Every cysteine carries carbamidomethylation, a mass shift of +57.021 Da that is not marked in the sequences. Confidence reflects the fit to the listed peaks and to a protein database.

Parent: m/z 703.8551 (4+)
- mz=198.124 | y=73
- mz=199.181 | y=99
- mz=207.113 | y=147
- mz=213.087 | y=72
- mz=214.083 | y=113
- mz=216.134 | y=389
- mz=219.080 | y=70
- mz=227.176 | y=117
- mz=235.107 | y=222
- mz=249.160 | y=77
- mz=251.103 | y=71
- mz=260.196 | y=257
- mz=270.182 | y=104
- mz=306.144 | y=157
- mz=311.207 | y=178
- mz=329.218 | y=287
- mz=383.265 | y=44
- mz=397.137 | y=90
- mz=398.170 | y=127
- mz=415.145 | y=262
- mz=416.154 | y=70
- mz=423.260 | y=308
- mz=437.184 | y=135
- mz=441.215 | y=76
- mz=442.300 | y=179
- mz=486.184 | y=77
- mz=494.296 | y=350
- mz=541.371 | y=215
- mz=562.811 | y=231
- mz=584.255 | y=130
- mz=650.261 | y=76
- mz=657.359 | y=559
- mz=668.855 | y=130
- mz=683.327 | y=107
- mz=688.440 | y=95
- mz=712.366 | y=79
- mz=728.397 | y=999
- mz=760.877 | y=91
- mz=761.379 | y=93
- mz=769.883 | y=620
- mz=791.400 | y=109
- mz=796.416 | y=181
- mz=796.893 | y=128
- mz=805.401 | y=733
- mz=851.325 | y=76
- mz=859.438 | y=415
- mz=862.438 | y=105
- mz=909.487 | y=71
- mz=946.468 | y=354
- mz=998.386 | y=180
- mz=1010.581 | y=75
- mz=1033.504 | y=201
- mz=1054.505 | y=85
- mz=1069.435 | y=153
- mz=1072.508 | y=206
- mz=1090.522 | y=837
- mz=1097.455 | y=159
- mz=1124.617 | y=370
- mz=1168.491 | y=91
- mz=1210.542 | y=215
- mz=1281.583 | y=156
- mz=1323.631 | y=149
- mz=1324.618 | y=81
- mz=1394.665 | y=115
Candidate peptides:
* SKILVFGHQNPDSDAIGSSMAYAYLK (prob. 99%)
Modifications: none; Chemical formula: C126H194N32O39S; Monoisotopic mass: 2811.3902 Da; Matched intensity: 78%; Source protein: Probable manganese-dependent inorganic pyrophosphatase (ppaC, O68579); Protein's organism: Streptococcus mutans; Observed mass: 2811.391 Da
Annotated peaks:
198.12 b2-H2O
199.18 int(IL-CO)
207.11 int(AY-CO)
213.09 int(PD)
216.13 b2
219.08 int(SM)
227.18 int(IL)
235.11 int(AY)
260.20 y2
306.14 int(AYA)
311.21 b3-H2O
329.22 b3
398.17 int(YAY)
415.15 int(PDSD)
423.26 y3
437.18 int(MAYA)
442.30 b4
486.18 int(PDSDA)
494.30 y4
541.37 b5
562.81 b10^2
657.36 y5
668.86 b12^2
688.44 b6
712.37 b13^2
728.40 y6
760.88 b14-H2O^2
761.38 b14-H2O^2 M+1
769.88 b14^2
796.89 b15-NH3^2
805.40 b15^2
859.44 y7
946.47 y8
1010.58 b9
1033.50 y9
1072.51 y10-H2O
1090.52 y10
1124.62 b10

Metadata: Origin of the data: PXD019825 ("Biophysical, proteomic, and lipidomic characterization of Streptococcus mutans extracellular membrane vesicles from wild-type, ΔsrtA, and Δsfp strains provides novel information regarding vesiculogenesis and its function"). The biological material was derived from Streptococcus mutans serotype C. Experimental condition: material: cytoplasmic membrane; medium: Terleckyj defined medium; genotype: srtA deletion. Proteins were proteolysed with trypsin. Analysis was carried out on Q Exactive HF.